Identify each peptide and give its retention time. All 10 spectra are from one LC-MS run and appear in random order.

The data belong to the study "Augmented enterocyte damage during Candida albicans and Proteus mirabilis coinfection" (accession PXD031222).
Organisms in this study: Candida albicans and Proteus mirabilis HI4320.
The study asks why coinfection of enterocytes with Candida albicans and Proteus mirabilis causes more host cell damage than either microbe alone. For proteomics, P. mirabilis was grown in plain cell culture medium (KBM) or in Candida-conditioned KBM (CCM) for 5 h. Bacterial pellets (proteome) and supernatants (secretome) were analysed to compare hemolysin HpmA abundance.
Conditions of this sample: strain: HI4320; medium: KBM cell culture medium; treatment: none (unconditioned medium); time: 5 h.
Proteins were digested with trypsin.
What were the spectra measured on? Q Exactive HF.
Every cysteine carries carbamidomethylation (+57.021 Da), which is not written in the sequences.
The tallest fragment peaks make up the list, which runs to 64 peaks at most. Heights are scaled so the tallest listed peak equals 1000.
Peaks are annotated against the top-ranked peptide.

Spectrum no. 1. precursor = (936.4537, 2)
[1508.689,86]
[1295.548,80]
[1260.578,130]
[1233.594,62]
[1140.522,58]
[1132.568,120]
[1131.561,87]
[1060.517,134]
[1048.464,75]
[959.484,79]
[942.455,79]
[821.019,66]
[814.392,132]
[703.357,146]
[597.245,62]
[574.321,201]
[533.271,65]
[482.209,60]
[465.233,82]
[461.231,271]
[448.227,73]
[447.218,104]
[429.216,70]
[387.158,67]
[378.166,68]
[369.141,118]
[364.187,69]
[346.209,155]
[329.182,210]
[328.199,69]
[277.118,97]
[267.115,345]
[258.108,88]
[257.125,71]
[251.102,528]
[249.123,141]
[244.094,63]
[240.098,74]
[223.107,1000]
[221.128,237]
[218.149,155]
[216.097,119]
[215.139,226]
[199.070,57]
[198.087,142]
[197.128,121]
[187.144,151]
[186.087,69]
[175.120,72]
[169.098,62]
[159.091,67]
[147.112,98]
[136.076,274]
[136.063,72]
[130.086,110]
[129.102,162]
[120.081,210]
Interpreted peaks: 223.107: a2 | 251.102: b2 | 136.076: imm Y | 461.231: y4 | 221.128: int TF-28 | 215.139: int IT | 329.182: y3-17 | 120.081: imm F | 574.321: y5 | 129.102: y1-18 | 218.149: y2 | 346.209: y3 | 187.144: int IT-28 | 703.357: y6 | 249.123: int TF | 1060.517: y9 | 814.392: y7-17 | 197.128: int IT-18 | 1132.568: y10+i | 216.097: int DQ-28 | 130.086: y1-17 | 447.218: b4-18 | 147.112: y1 | 277.118: int FE | 258.108: int QE | 1131.561: y10 | 1508.689: b13-18 | 465.233: b4 | 942.455: y8-17 | 959.484: y8 | 240.098: int QE-18 | 257.125: int QQ | 364.187: b3 | 328.199: y3-18 | 378.166: int TFE | 244.094: int DQ
Proposed sequence: SYITFEATQQELDQAK [99%]
Elution time: 100.2 minutes

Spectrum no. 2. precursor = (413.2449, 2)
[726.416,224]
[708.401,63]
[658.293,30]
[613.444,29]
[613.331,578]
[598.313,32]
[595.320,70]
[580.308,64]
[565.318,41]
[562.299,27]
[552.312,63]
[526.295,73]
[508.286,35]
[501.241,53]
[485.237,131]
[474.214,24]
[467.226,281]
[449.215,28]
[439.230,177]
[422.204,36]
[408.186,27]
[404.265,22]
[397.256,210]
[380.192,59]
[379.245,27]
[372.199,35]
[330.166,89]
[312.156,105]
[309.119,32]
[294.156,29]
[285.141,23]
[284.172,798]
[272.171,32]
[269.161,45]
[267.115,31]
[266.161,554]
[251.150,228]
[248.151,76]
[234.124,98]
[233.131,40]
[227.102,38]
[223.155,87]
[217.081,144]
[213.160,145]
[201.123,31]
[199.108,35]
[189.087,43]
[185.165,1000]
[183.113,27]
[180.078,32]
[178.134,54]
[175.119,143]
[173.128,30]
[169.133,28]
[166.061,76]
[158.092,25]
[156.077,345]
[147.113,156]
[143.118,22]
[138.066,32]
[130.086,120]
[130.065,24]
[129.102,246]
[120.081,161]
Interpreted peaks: 185.165: a2 | 284.172: y2 | 613.331: y5 | 266.161: y2-18 | 467.226: int SEIH | 129.102: y1-18 | 251.150: int IH | 726.416: y6 | 397.256: y3 | 147.113: y1 | 213.160: b2 | 217.081: int SE | 130.086: y1-17 | 312.156: int LSE-18 | 330.166: int LSE | 223.155: int IH-28 | 526.295: y4 | 595.320: y5-18 | 708.401: y6-18 | 380.192: int EIH | 189.087: int SE-28 | 508.286: y4-18 | 201.123: int LS | 173.128: int LS-28 | 183.113: int LS-18 | 379.245: y3-18
Proposed sequence: VLSEIHK [99%]
Elution time: 18.9 minutes

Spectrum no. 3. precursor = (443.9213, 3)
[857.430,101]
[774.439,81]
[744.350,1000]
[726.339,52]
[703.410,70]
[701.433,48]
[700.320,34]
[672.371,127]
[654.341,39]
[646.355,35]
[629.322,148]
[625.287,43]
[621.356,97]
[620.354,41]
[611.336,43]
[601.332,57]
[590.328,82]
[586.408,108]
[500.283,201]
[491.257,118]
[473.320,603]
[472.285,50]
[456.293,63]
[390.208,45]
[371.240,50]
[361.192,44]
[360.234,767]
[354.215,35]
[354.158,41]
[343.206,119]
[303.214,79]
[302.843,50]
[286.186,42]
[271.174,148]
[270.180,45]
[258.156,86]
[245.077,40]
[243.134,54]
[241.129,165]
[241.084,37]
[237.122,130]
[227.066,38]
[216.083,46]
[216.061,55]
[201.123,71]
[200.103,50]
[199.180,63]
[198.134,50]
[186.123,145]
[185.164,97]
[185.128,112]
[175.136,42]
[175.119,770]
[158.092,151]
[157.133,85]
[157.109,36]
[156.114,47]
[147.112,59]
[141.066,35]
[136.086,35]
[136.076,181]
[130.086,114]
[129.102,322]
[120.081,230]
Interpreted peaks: 744.350: b6 | 175.119: y1 | 360.234: y3 | 473.320: y4 | 500.283: b4 | 241.129: b2-17 | 158.092: y1-17 | 629.322: b5 | 186.123: b3^2 | 343.206: y3-17 | 586.408: y5 | 857.430: b7 | 258.156: b2 | 303.214: y2 | 456.293: y4-17 | 601.332: a5 | 243.134: int IE | 726.339: b6-18 | 371.240: b3 | 472.285: a4 | 701.433: y6 | 286.186: y2-17 | 245.077: int ED | 227.066: int ED-18 | 157.109: y1-18 | 354.215: b3-17
Proposed sequence: TRIEEDLLGKR [99%]
Elution time: 33.0 minutes

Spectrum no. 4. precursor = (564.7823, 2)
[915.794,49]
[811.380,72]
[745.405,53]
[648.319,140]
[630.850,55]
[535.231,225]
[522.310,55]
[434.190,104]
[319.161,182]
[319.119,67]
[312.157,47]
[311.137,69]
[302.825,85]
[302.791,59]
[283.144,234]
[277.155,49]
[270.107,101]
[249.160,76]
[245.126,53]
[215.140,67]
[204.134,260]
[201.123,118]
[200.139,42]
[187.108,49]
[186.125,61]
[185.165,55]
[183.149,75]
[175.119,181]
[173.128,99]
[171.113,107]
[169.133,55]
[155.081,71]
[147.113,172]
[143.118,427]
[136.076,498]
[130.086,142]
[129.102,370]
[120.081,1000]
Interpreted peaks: 120.081: imm F | 136.076: imm Y | 143.118: a2 | 129.102: y1-18 | 204.134: y2 | 283.144: int FY-28 | 535.231: y5 | 319.161: y3 | 147.113: y1 | 130.086: y1-17 | 648.319: y6 | 171.113: b2 | 434.190: y4 | 249.160: int YI-28 | 811.380: y7 | 311.137: int FY | 215.140: int IT | 186.125: y2-18 | 187.108: y2-17 | 277.155: int YI
Proposed sequence: GIFYITDDGK [99%]
Elution time: 73.3 minutes

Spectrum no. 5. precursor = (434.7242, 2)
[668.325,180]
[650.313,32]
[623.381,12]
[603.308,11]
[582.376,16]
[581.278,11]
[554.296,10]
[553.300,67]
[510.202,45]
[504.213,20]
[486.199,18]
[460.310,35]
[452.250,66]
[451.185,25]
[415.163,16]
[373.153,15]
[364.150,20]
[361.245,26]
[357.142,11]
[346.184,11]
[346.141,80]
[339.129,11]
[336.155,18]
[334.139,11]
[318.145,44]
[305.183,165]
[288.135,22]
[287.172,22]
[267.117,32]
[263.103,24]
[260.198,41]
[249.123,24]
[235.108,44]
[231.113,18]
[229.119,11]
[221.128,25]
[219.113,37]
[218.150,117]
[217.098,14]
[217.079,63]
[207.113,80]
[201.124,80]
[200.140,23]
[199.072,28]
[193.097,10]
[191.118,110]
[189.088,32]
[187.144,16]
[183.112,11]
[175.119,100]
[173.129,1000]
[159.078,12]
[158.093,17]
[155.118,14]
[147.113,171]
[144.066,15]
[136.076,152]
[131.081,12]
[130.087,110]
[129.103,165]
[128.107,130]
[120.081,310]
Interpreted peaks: 173.129: a2 | 120.081: imm F | 668.325: y6 | 147.113: y1 | 305.183: y3 | 129.103: y1-18 | 218.150: y2 | 130.087: y1-17 | 207.113: int FS-28 | 201.124: b2 | 346.141: int DTF-18 | 553.300: y5 | 452.250: y4 | 318.145: int TFS-18 | 235.108: int FS | 650.313: y6-18 | 221.128: int TF-28 | 451.185: int DTFS | 249.123: int TF | 200.140: y2-18 | 287.172: y3-18 | 364.150: int DTF | 336.155: int TFS | 231.113: int TF-18 | 217.098: int FS-18 | 131.081: int SA-28 | 159.078: int SA | 183.112: b2-18 | 229.119: int ID
Proposed sequence: SIDTFSAK [99%]
Elution time: 25.3 minutes

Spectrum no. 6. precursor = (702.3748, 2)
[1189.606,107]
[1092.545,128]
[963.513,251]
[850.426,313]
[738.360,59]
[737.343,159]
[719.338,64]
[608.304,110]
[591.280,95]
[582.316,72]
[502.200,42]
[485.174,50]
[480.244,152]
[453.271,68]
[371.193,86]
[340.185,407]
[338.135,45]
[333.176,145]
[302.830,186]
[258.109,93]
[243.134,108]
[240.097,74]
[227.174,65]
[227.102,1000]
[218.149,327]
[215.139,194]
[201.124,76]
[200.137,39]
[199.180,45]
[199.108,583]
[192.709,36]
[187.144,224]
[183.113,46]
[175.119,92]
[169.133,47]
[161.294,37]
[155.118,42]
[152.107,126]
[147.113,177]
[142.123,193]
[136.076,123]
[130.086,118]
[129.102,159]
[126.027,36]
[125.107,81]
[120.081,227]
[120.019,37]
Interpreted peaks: 227.102: int PE | 199.108: int TP | 340.185: int PEI | 218.149: y2 | 850.426: y7 | 963.513: y8 | 120.081: imm F | 187.144: a2 | 215.139: b2 | 147.113: y1 | 129.102: y1-18 | 737.343: y6 | 480.244: y4 | 333.176: y3 | 1092.545: y9 | 130.086: y1-17 | 608.304: y5 | 243.134: int EI | 1189.606: y10 | 591.280: y5-17 | 258.109: int EQ | 371.193: int LEQ | 201.124: y2-17 | 240.097: int EQ-18 | 453.271: int PEIL | 227.174: int IL | 719.338: y6-18 | 199.180: int IL-28 | 200.137: y2-18
Proposed sequence: LTPEILEQFDAK [99%]
Elution time: 123.5 minutes

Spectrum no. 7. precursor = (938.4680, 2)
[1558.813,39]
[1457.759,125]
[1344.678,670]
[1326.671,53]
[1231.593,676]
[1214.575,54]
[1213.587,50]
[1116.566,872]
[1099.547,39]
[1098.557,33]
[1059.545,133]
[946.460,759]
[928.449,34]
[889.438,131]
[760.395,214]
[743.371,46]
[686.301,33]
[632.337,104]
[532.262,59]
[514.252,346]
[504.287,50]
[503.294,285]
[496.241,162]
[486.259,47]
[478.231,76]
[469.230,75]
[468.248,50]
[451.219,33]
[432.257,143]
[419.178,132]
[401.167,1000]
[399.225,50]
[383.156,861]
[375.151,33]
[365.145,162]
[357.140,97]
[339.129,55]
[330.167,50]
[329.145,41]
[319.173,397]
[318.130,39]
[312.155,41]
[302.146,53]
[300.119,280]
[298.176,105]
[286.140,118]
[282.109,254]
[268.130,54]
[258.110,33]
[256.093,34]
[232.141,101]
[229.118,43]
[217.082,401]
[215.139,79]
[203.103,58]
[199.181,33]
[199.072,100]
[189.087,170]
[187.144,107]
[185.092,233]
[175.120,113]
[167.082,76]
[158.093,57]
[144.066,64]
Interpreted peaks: 401.167: b4-18 | 1116.566: y11 | 946.460: y9 | 1231.593: y12 | 1344.678: y13 | 217.082: b2 | 319.173: y3 | 514.252: b5-18 | 503.294: y5 | 300.119: b3-18 | 185.092: int TT-18 | 760.395: y7 | 189.087: a2 | 432.257: y4 | 1059.545: y10 | 419.178: b4 | 889.438: y8 | 1457.759: y14 | 286.140: int IDG | 175.120: y1 | 187.144: int TI-28 | 632.337: y6 | 232.141: y2 | 199.072: b2-18 | 215.139: int TI | 532.262: b5 | 203.103: int TT | 158.093: y1-17 | 1214.575: y12-17 | 1326.671: y13-18 | 302.146: y3-17 | 399.225: int IIDG | 1213.587: y12-18 | 743.371: y7-17 | 229.118: int ID | 329.145: int QEA | 1099.547: y11-17 | 1558.813: y15 | 318.130: b3 | 928.449: y9-18 | 1098.557: y11-18 | 258.110: int EQ
Proposed sequence: DTTTIIDGLGEQEAISGR [99%]
Elution time: 124.8 minutes

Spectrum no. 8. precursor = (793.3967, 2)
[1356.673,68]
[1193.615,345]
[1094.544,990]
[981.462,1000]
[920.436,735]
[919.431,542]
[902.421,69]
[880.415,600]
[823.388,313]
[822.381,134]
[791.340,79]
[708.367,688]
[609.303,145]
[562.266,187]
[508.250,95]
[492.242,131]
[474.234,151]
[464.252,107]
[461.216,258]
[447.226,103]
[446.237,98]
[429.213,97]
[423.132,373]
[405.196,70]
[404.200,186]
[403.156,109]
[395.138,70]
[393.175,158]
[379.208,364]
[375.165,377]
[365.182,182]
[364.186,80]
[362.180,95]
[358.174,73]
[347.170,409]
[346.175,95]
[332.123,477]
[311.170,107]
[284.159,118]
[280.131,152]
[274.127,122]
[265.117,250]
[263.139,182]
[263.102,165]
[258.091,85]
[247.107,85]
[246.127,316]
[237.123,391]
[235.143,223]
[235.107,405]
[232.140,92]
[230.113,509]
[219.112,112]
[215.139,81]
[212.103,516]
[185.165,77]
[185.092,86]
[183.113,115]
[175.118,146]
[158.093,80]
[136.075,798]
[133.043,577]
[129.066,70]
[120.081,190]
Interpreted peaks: 981.462: y9 | 1094.544: y10 | 136.075: imm Y | 708.367: y6 | 880.415: y8 | 212.103: b3-18 | 230.113: b3 | 237.123: int TY-28 | 375.165: b4-18 | 379.208: y3 | 1193.615: y11 | 823.388: y7 | 265.117: int TY | 235.143: int YV-28 | 120.081: imm F | 365.182: a4 | 263.139: int YV | 393.175: b4 | 474.234: b5-18 | 175.118: y1 | 609.303: y5 | 492.242: b5 | 464.252: a5 | 346.175: int TYV-18 | 508.250: y4 | 362.180: y3-17 | 232.140: y2 | 247.107: int TY-18 | 215.139: int IT | 158.093: y1-17 | 364.186: int TYV | 129.066: b2 | 1356.673: y12
Proposed sequence: GATYVITGDVTEFGR [99%]
Elution time: 107.3 minutes

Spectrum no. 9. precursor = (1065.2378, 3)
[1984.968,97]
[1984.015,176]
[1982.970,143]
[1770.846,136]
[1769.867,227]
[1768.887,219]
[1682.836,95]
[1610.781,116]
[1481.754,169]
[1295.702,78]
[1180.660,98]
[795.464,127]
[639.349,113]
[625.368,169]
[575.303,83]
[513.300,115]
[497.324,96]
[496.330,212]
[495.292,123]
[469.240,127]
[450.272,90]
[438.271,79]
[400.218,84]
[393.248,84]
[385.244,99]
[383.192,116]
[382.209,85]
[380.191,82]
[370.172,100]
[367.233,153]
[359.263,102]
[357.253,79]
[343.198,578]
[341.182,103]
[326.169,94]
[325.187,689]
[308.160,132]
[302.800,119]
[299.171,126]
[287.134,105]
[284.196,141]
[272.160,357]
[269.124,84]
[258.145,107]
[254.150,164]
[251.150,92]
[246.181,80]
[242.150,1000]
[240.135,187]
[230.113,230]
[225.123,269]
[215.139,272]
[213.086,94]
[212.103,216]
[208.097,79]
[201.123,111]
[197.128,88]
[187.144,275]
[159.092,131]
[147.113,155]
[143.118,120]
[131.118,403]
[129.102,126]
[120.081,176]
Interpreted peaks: 242.150: b2 | 325.187: b3-18 | 343.198: b3 | 272.160: int TLG | 187.144: int TL-28 | 215.139: int TL | 225.123: b2-17 | 230.113: int QT | 1768.887: y16 | 212.103: int QT-18 | 496.330: y4 | 240.135: int EK-18 | 1481.754: y13 | 625.368: y5 | 254.150: int TLG-18 | 147.113: y1 | 1982.970: y18 | 284.196: int LGL | 795.464: y7 | 299.171: int QAV | 129.102: y1-18 | 495.292: b5-18 | 1610.781: y14 | 513.300: b5 | 639.349: y11-18^2 | 201.123: int TV | 258.145: int EK | 287.134: int TQG | 359.263: y3 | 385.244: int TLGL | 1180.660: y10 | 326.169: b3-17 | 251.150: int HL | 197.128: int TL-18 | 269.124: int TQG-18 | 400.218: int QTLG | 380.191: int EHL | 246.181: y2 | 438.271: b4-18 | 1295.702: y11
Proposed sequence: LQTLGLTQGTVVTISAEGEDEKQAVEHLVK [99%]
Elution time: 141.7 minutes

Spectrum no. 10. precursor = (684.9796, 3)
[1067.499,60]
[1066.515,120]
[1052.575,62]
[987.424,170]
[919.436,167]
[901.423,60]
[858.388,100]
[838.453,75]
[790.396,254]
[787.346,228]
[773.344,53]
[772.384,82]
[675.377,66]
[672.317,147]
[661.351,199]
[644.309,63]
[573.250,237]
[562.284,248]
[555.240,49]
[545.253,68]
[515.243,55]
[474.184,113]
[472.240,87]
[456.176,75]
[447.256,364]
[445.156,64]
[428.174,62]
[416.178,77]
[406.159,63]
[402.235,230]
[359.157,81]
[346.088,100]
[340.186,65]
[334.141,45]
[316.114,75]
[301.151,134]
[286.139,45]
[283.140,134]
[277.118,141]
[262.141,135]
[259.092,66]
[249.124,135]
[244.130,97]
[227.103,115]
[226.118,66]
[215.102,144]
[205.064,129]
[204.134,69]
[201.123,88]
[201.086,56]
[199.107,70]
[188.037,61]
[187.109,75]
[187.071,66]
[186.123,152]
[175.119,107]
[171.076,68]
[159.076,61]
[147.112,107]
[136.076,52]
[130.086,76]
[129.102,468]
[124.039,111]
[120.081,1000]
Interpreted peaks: 120.081: imm F | 129.102: y1-18 | 447.256: y4 | 790.396: y7 | 562.284: y5 | 573.250: b5 | 787.346: b7 | 661.351: y6 | 987.424: b9 | 919.436: y8 | 186.123: int GK | 672.317: b6 | 215.102: int DV | 277.118: int EF | 249.124: int EF-28 | 262.141: y2 | 301.151: int DGK | 1066.515: y9 | 227.103: b2-17 | 474.184: b4 | 147.112: y1 | 346.088: int DDD | 858.388: b8 | 244.130: b2 | 772.384: y7-18 | 359.157: b3 | 416.178: int DGKD | 130.086: y1-17 | 187.109: y3-17^2 | 316.114: int DAE | 456.176: b4-18 | 545.253: y5-17 | 171.076: b3-18^2 | 226.118: b2-18 | 259.092: int EE | 187.071: int DA | 445.156: int DDDV | 406.159: int EFE | 159.076: int DA-28 | 901.423: y8-18 | 201.086: int AE | 555.240: b5-18 | 286.139: int VDA
Proposed sequence: KDDDVVDAEFEEVDGKDK [99%]
Elution time: 54.2 minutes